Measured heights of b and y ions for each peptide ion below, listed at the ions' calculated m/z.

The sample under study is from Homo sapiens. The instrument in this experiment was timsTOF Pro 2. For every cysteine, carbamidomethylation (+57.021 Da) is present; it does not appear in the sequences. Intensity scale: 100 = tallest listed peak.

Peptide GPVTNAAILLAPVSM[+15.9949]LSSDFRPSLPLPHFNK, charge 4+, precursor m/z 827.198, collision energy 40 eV
```
545.283 ... 65 (y4)
611.315 ... 90 (b7)
642.336 ... 65 (y5)
724.399 ... 42 (b8)
726.909 ... 100 (y12++)
837.483 ... 48 (b9)
927.997 ... 62 (y16++)
950.567 ... 87 (b10)
965.557 ... 46 (y8)
1001.514 ... 51 (y17++)
1021.604 ... 40 (b11)
1045.030 ... 42 (y18++)
1094.565 ... 56 (y19++)
1143.091 ... 78 (y20++)
1178.609 ... 8 (y21++)
1227.657 ... 32 (b24++)
1276.183 ... 37 (b25++)
```

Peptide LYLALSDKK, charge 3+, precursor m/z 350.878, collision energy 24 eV
```
277.155 ... 91 (b2)
477.267 ... 78 (y4)
590.351 ... 88 (y5)
661.388 ... 100 (y6)
661.392 ... 83 (b6)
774.472 ... 19 (y7)
```

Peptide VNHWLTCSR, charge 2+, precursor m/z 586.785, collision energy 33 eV
```
262.151 ... 85 (y2)
351.178 ... 49 (b3)
422.182 ... 64 (y3)
523.229 ... 76 (y4)
537.257 ... 68 (b4)
636.313 ... 100 (y5)
650.341 ... 47 (b5)
822.393 ... 62 (y6)
911.419 ... 44 (b7)
959.452 ... 48 (y7)
1073.495 ... 85 (y8)
```

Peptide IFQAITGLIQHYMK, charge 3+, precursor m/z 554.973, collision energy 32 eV
```
278.153 ... 58 (y2)
460.255 ... 71 (b4)
545.789 ... 100 (y9++)
578.276 ... 53 (y4)
602.331 ... 90 (y10++)
706.334 ... 61 (y5)
819.418 ... 62 (y6)
989.524 ... 63 (y8)
1090.571 ... 85 (y9)
1274.693 ... 23 (y11)
```

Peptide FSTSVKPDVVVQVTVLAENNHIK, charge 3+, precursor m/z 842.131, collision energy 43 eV
```
336.155 ... 24 (b3)
397.256 ... 50 (y3)
469.756 ... 63 (y8++)
511.299 ... 34 (y4)
522.256 ... 40 (b5)
530.787 ... 16 (b10++)
569.814 ... 39 (y10++)
580.322 ... 74 (b11++)
625.342 ... 25 (y5)
644.351 ... 43 (b12++)
650.351 ... 14 (b6)
683.378 ... 38 (y12++)
693.885 ... 31 (b13++)
732.912 ... 43 (y13++)
744.409 ... 30 (b14++)
747.404 ... 26 (b7)
754.384 ... 32 (y6)
825.421 ... 100 (y7)
862.430 ... 20 (b8)
938.020 ... 40 (y17++)
938.505 ... 78 (y8)
961.499 ... 47 (b9)
1002.068 ... 31 (y18++)
1037.574 ... 38 (y9)
1060.567 ... 24 (b10)
1138.621 ... 31 (y10)
1159.636 ... 18 (b11)
1189.639 ... 37 (b22++)
1237.690 ... 50 (y11)
1287.694 ... 26 (b12)
1365.749 ... 26 (y12)
```

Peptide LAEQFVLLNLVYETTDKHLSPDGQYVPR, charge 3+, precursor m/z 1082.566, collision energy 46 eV
```
272.172 ... 35 (y2)
314.171 ... 43 (b3)
442.230 ... 71 (b4)
534.303 ... 30 (y4)
566.293 ... 14 (y10++)
589.298 ... 70 (b5)
688.366 ... 91 (b6)
698.870 ... 76 (y12++)
719.383 ... 41 (y6)
756.384 ... 42 (y13++)
801.451 ... 98 (b7)
806.908 ... 18 (y14++)
857.431 ... 30 (y15++)
914.535 ... 65 (b8)
921.953 ... 100 (y16++)
931.463 ... 32 (y8)
1003.484 ... 23 (y17++)
1018.495 ... 83 (y9)
1028.578 ... 29 (b9)
1053.019 ... 47 (y18++)
1058.060 ... 45 (b18++)
1109.561 ... 55 (y19++)
1114.602 ... 32 (b19++)
1131.579 ... 38 (y10)
1141.662 ... 25 (b10)
1158.118 ... 25 (b20++)
1166.582 ... 93 (y20++)
1223.124 ... 92 (y21++)
1240.730 ... 20 (b11)
1264.158 ... 32 (b22++)
1268.638 ... 18 (y11)
1279.666 ... 39 (y22++)
1329.200 ... 76 (y23++)
1396.733 ... 40 (y12)
1402.734 ... 54 (y24++)
1403.793 ... 4 (b12)
1466.764 ... 34 (y25++)
1487.763 ... 17 (b26++)
1511.760 ... 4 (y13)
1531.285 ... 16 (y26++)
1532.836 ... 11 (b13)
```

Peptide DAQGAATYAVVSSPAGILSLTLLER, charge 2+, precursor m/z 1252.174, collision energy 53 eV
```
315.130 ... 100 (b3)
417.246 ... 63 (y3)
631.377 ... 32 (y5)
744.461 ... 72 (y6)
948.442 ... 82 (b10)
1282.773 ... 79 (y12)
```